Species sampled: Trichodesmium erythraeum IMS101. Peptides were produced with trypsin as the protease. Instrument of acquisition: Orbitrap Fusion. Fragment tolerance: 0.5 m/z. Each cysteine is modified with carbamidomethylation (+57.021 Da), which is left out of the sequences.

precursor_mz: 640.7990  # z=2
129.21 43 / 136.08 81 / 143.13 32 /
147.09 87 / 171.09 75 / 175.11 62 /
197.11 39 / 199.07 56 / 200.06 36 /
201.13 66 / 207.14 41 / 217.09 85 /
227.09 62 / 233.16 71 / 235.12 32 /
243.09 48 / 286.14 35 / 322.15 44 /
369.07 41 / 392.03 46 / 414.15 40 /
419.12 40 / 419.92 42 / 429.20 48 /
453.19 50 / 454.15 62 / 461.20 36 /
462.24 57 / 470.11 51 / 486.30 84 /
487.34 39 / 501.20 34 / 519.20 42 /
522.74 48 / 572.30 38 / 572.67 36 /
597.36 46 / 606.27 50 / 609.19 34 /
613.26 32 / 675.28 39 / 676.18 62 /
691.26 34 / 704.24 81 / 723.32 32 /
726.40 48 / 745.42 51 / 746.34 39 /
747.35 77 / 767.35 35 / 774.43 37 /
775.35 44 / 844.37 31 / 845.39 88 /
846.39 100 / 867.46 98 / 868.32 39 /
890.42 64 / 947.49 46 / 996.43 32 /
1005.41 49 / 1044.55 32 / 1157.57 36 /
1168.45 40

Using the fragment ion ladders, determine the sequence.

Converting the precursor at m/z 640.7990 (2+) to neutral mass gives 1279.583 Da.

In the y series, reading runs from the C-terminus and begins at water plus a proton (19.018):
y1 147.09: +128.07 = K/Q
y3 462.24: +315.15 = a mass that would fit E + W
y5 704.24: +242.00 = a mass that would fit E + L/I, or K/Q + N
y6 867.46: +163.22 = Y
y7 996.43: +128.97 = E
MH+ - last y ion: 284.16 = a mass that would fit F + H, or H + M(+15.99), or K/Q + R

From the N-terminus, the b series, with one proton (1.007) as its origin:
b2 171.09: +170.08 = a mass that would fit A + V, or G + L/I
b4 414.15: +243.06 = a mass that would fit D + K/Q, or E + N, or G + W, or R + S
b6 691.26: +277.11 = a mass that would fit N + Y
b8 1005.41: +314.15 = a mass that would fit K/Q + W
The gap from the last b ion to the whole peptide (MH+, less water) is 257.17, which corresponds to a mass that would fit A + W, or C(+57.02) + P, or E + K/Q, or R + T

The complement of y 996.43 lies 114.08 from b 171.09: N
The complement of y 704.24 lies 113.90 from b 691.26: N
The complement of y 462.24 lies 128.10 from b 691.26: K/Q
The complement of y 462.24 lies 186.05 from b 1005.41: W
The complement of y 147.09 lies 129.10 from b 1005.41: E

So far the sequence reads <gap 170.08>NEYN(K/Q)WE(K/Q), with masses in place of the unread parts.

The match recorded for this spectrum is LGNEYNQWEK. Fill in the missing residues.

Gap 170.08 -> LG (170.106)
Whole peptide: calculated 1279.583 Da, measured 1279.583.

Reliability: 0.99
Fragment annotation: 147.09 -> y1+; 462.24 -> y3+; 704.24 -> y5+; 867.46 -> y6+; 996.43 -> y7+; 171.09 -> b2+; 414.15 -> b4+; 691.26 -> b6+; 1005.41 -> b8+; 143.13 -> a2+; 136.08 -> imm Y; 868.32 -> y6+ isotope